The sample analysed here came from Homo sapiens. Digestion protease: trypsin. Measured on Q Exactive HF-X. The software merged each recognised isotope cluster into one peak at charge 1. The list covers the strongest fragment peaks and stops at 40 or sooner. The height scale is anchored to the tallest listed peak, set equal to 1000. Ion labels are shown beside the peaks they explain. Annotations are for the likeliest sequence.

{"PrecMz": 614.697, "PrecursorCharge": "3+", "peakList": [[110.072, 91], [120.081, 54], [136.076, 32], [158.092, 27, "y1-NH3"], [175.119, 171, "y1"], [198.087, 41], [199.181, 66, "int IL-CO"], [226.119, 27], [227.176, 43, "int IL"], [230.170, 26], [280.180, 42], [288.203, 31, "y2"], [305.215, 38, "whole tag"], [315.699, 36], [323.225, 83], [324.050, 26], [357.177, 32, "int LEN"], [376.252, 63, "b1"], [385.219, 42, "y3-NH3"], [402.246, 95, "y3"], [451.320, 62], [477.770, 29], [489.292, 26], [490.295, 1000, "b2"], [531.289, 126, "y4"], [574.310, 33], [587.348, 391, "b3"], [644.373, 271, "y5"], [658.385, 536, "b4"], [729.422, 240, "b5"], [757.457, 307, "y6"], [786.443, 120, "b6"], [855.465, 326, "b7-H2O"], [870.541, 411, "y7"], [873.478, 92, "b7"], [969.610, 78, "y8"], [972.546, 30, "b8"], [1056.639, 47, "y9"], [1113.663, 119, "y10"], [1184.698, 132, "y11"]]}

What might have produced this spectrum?
(+304.21)-ANPAAGSVILLENLR
Estimated probability: 0.99
Runners-up: none close

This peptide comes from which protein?
Phosphoglycerate kinase 1 (PGK1, P00558), residues 109 to 123.